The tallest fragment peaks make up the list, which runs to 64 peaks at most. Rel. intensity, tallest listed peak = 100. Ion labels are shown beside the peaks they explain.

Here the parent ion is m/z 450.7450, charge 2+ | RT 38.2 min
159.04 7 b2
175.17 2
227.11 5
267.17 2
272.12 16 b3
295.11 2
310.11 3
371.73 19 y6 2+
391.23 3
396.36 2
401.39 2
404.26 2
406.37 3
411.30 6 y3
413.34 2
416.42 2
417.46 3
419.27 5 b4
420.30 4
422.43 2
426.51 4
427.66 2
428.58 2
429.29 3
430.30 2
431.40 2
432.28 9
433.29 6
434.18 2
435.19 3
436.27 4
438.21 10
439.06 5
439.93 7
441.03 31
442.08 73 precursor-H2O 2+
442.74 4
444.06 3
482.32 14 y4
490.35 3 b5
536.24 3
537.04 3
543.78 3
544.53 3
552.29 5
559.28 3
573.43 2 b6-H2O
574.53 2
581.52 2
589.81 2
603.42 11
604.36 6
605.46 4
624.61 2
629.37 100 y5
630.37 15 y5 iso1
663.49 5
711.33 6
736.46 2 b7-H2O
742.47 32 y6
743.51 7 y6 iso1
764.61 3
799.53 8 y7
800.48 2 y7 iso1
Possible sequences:
1. TGIFATYK [0.99]
Modified residues: none | Molecular formula: C43H65N9O12 | Calculated monoisotopic mass: 899.4753 Da | Share of listed intensity explained: 61% | Bond coverage: 5 of 7 | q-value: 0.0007 | Protein: Magnesium transporter MgtE (SAMN02745229_00395, A0A1M5STJ5) | Residues: 274-281 | Organism: Butyrivibrio fibrisolvens | Stretches of unproven order: T6-K8

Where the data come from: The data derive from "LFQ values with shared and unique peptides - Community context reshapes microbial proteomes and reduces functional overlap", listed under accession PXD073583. The sample: medium: YCFA medium. The digestion used trypsin. Fragmentation used: CID. The fragment scans are low resolution (about ±0.5 m/z).